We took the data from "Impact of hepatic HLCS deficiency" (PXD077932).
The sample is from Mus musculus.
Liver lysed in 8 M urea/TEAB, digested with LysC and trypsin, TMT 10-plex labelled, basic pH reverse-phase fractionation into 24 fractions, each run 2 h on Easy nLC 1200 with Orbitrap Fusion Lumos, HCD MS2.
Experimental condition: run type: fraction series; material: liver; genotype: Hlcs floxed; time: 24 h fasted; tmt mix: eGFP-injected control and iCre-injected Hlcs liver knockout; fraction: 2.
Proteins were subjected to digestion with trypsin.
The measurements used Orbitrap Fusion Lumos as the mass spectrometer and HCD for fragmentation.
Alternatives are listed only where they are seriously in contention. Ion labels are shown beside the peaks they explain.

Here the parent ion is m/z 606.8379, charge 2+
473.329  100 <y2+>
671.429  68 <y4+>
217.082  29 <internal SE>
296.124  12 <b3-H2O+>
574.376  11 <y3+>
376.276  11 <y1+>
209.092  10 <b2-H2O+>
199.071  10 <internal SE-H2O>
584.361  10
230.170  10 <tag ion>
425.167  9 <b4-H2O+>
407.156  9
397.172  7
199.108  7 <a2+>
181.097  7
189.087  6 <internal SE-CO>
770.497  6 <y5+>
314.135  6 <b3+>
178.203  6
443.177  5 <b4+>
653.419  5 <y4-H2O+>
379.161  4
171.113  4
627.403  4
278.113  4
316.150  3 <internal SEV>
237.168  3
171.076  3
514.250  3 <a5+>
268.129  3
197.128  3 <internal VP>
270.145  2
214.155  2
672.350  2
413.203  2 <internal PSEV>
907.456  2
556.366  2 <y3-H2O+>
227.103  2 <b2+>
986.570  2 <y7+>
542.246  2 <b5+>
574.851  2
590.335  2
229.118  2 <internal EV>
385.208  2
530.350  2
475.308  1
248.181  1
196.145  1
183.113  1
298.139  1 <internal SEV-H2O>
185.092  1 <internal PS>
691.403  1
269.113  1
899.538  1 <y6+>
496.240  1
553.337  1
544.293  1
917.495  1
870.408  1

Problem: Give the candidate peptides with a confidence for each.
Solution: EPSEVPTPK(+229.16) (confidence 99%)